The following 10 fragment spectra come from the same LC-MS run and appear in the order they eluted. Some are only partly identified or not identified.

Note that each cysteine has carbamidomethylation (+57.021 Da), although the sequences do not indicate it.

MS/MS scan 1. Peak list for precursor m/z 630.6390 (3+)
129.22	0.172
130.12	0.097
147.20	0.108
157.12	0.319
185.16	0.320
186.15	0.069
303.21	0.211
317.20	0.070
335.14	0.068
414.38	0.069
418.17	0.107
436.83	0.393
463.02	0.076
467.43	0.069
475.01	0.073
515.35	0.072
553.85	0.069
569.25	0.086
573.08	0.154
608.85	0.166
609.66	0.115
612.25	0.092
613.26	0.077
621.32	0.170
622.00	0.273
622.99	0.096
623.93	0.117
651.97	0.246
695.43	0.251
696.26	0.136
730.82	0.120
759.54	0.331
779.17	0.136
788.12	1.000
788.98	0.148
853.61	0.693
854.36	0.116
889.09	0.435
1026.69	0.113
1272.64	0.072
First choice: IAMGGASGGGDEAREIN(+0.98)GVK
Assignment confidence: good, 95%
Mods: deamidation on N17 | Monoisotopic mass: 1888.8949 Da | Cleavages seen: 10 of 19 | Source protein: Alanine--tRNA ligase (alaS, A9W5Y4) | Location: 768-787
Fragment assignments:
mz,ion
788.12,y17^2+
853.61,y18^2+
889.09,y19^2+
759.54,y16^2+
185.16,b2
157.12,a2
695.43,y14^2+
651.97,y13^2+
303.21,y3
129.22,y1-H2O
779.17,y17-H2O^2+
730.82,y15^2+
147.20,y1
418.17,y4
569.25,y18^3+

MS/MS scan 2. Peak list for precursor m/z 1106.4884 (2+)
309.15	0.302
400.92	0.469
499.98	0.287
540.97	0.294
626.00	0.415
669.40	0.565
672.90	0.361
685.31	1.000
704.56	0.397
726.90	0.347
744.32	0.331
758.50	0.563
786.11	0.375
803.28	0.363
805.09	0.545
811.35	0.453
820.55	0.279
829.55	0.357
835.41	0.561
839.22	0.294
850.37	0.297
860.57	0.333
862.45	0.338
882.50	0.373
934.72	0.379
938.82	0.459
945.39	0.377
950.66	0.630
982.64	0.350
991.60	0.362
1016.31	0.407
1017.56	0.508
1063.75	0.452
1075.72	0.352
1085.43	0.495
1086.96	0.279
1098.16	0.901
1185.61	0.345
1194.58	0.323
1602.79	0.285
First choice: (+43.01)-HQTEASPEQQAGFSAAQTSGH
Assignment confidence: speculative, 30%
Could also be: something else - fair, 70%
Fragment assignments:
mz,ion
758.50,y8 or y15^2+
626.00,b11^2+
309.15,b2
1602.79,y16

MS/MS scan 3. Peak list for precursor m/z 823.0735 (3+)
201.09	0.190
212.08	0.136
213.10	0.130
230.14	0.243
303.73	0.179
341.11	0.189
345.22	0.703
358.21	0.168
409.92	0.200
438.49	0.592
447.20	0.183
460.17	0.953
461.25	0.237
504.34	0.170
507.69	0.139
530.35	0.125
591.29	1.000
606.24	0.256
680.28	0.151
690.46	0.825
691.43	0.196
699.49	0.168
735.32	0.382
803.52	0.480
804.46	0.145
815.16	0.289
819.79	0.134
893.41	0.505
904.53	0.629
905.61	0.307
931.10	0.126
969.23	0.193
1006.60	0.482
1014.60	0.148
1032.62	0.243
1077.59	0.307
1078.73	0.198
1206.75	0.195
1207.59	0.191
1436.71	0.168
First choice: HAGGPWETGLAETQQTLVMN(+0.98)GLR
Assignment confidence: firm, 99%
Mods: deamidation on N20 | Monoisotopic mass: 2466.1962 Da | Cleavages seen: 12 of 22
Fragment assignments:
mz,ion
591.29,y5
460.17,y4
690.46,y6
345.22,y3
904.53,y8
893.41,b9
1006.60,b10
803.52,y7
735.32,b7
905.61,y8 M+1
1077.59,b11
606.24,b6
1032.62,y9
461.25,y4 M+1
1078.73,b11 M+1
691.43,y6 M+1
447.20,b9^2+
303.73,b6^2+
1014.60,y9-H2O
804.46,y7 M+1
530.35,b11-H2O^2+

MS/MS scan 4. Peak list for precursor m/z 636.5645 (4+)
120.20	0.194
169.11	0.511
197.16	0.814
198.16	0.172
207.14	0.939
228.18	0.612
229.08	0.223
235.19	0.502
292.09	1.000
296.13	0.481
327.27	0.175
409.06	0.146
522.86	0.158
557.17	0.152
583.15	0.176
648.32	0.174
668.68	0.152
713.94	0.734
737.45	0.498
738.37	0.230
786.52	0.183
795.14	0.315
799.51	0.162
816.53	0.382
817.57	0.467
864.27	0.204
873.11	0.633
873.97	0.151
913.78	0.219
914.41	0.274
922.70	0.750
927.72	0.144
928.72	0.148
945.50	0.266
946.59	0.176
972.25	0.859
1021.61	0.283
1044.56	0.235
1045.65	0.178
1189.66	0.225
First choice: SFGLPVVVGVN(+0.98)HFFQDTDAEHAR
Assignment confidence: good, 95%
Mods: deamidation on N11 | Monoisotopic mass: 2542.2241 Da | Cleavages seen: 11 of 22 | Source protein: Formate--tetrahydrofolate ligase (fhs, A9VZT0) | Location: 369-391
Fragment assignments:
mz,ion
292.09,b3
207.14,a2
972.25,y17^2+
922.70,y16^2+
713.94,y19^3+
873.11,y15^2+ or b16^2+
228.18,y2-H2O
235.19,b2
737.45,y12^2+
795.14,y13^2+
1021.61,y18^2+
914.41,y8
1189.66,y10
120.20,Imm-F
583.15,y5
799.51,b8 or y7
668.68,y11^2+ or b13-H2O^2+

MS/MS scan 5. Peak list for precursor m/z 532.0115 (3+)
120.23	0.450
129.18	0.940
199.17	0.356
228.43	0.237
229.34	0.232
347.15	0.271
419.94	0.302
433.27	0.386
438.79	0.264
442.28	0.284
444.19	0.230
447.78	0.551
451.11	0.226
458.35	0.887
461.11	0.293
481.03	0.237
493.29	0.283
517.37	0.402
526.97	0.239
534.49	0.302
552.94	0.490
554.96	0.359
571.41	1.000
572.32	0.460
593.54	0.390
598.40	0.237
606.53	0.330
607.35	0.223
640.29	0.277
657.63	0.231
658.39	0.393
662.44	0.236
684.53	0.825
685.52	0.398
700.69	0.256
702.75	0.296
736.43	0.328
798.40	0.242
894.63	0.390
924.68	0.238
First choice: (+43.01)-VKPGKFPLLLVALR
Assignment confidence: speculative, 30%
Could also be: VKPGK(+43.01)FPLLLVALR - speculative, 5%; something else - fair, 65%
The doubt is over which residue is modified.
Fragment assignments, assuming the first:
mz,ion
571.41,y5
458.35,y4
684.53,y6
447.78,y8^2+
572.32,y5 M+1
120.23,Imm-F
685.52,y6 M+1
894.63,y8
442.28,y12^3+
662.44,y12^2+

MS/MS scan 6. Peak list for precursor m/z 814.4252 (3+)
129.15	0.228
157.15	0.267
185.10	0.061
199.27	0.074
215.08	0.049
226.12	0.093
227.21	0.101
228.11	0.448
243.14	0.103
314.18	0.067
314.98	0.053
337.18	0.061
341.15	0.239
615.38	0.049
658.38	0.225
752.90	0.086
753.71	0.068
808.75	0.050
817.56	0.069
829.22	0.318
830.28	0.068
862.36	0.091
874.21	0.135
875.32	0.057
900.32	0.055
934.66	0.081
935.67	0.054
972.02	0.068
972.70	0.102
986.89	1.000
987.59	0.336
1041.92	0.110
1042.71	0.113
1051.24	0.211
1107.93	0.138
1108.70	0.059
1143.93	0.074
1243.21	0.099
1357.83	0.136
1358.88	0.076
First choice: (+43.01)-LALEPQIEFPKDEEQTIIER
Assignment confidence: tentative, 40%
Could also be: something else - tentative, 60%
Fragment assignments:
mz,ion
986.89,y16^2+
228.11,b2
157.15,b1
341.15,b3
129.15,a1
658.38,y16^3+
1051.24,y17^2+
1107.93,y18^2+
1357.83,y11
874.21,y14^2+
752.90,y12^2+
1358.88,y11 M+1
817.56,y13^2+

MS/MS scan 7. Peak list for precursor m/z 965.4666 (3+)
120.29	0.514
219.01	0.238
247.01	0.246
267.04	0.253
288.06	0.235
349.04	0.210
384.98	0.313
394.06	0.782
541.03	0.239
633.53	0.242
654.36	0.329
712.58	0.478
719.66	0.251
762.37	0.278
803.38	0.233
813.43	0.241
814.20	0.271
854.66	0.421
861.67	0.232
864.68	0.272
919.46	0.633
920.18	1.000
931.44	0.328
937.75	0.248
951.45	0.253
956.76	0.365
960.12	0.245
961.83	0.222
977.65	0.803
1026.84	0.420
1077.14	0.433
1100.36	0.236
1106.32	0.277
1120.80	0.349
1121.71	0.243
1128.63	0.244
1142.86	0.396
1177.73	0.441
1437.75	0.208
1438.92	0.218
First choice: DMFFLSTVDPDGMPTVSYKGGPTGFVK isolated at M+1
Assignment confidence: good, 90%
Mods: none | Monoisotopic mass: 2892.3714 Da | Cleavages seen: 10 of 26
Fragment assignments:
mz,ion
394.06,b3
919.46,y18^2+
120.29,Imm-F
1077.14,y21^2+
1026.84,y20^2+
1120.80,y22^2+
654.36,b5
762.37,y8
719.66,y14^2+ or b13-H2O^2+
247.01,b2
813.43,y16^2+
541.03,b4
219.01,a2
1438.92,y14 M+1
1437.75,y14

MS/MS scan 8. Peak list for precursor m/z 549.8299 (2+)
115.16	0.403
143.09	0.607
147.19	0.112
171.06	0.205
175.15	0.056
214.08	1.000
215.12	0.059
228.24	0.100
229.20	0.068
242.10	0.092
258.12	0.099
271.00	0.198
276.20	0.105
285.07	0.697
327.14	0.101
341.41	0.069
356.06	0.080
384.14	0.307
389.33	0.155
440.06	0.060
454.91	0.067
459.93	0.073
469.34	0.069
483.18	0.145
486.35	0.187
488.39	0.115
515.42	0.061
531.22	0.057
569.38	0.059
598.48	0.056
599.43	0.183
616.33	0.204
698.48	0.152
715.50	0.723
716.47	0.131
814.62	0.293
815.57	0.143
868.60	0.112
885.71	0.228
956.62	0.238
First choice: (+43.01)-VAAVVQVLEK
Assignment confidence: good, 90%
Mods: carbamylation on the N-terminus | Monoisotopic mass: 1097.6445 Da | Cleavages seen: 9 of 9
Fragment assignments:
mz,ion
214.08,b2
715.50,y6
285.07,b3
143.09,b1
115.16,a1
384.14,b4
814.62,y7
956.62,y9
885.71,y8
616.33,y5
599.43,y5-NH3
389.33,y3
698.48,y6-NH3
483.18,b5
815.57,y7 M+1
716.47,y6 M+1
488.39,y4
147.19,y1
868.60,y8-NH3
276.20,y2
258.12,y2-H2O
598.48,y5-H2O

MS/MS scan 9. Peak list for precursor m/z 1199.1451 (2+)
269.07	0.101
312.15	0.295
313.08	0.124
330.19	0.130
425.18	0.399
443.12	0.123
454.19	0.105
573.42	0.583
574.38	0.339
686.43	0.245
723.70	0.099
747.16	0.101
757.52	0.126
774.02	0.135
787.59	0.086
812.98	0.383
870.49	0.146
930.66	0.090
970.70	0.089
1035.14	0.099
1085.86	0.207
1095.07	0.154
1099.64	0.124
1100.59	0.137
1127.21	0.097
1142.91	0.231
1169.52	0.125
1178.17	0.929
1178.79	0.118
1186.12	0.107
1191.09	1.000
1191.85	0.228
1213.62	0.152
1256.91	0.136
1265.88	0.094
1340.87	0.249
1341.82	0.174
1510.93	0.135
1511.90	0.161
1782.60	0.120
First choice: (+43.01)-GQTISEDLGIKLENVALPMLGR
Assignment confidence: good, 85%
Could also be: something else - speculative, 15%
Mods: carbamylation on the N-terminus | Monoisotopic mass: 2396.2733 Da | Cleavages seen: 10 of 21
Fragment assignments:
mz,ion
1191.09,parent-NH3^2+
573.42,y5
425.18,b4-H2O
812.98,y15^2+
312.15,b3-H2O
1340.87,y12
686.43,y6
1341.82,y12 M+1
870.49,b8-NH3
1510.93,y14
330.19,b3
757.52,y7
1099.64,y10
443.12,b4
747.16,y14-H2O^2+
970.70,y9

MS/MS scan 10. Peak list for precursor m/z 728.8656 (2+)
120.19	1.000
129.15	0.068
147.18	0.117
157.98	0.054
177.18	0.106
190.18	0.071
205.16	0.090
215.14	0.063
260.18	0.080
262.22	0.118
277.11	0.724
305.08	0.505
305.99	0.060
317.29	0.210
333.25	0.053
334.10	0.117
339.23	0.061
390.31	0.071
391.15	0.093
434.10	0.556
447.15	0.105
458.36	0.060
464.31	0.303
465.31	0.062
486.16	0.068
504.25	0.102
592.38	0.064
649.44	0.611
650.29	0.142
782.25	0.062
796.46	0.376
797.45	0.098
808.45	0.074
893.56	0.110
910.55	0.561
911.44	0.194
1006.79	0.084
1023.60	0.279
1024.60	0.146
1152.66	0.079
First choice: (+43.01)-GGFELNFGQFGLK
Assignment confidence: good, 85%
Could also be: something else - speculative, 15%
Mods: carbamylation on the N-terminus | Monoisotopic mass: 1455.7147 Da | Cleavages seen: 11 of 12 | Source protein: Large ribosomal subunit protein uL16 (rplP, A9W4Q8) | Location: 23-35
Fragment assignments:
mz,ion
120.19,Imm-F
277.11,a3
649.44,y6
910.55,y8
434.10,b4
305.08,b3
796.46,y7
464.31,y4
1023.60,y9
317.29,y3
911.44,y8 M+1
1024.60,y9 M+1
650.29,y6 M+1
147.18,y1
893.56,y8-NH3
797.45,y7 M+1
260.18,y2
1152.66,y10
808.45,b7
129.15,y1-H2O
592.38,y5
465.31,y4 M+1
157.98,b2

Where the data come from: The sample was obtained from Methylorubrum extorquens PA1. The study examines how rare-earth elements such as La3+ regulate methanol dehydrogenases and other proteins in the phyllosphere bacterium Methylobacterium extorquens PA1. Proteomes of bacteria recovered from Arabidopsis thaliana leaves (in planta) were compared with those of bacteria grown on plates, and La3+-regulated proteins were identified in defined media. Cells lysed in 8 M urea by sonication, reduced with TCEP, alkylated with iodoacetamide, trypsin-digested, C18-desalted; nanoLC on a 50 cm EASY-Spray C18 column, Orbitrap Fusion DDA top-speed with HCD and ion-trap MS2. Proteins were digested with trypsin. Spectra were acquired by HCD fragmentation; the instrument was Orbitrap Fusion. Fragments were measured at unit resolution, so match them within 0.5 m/z.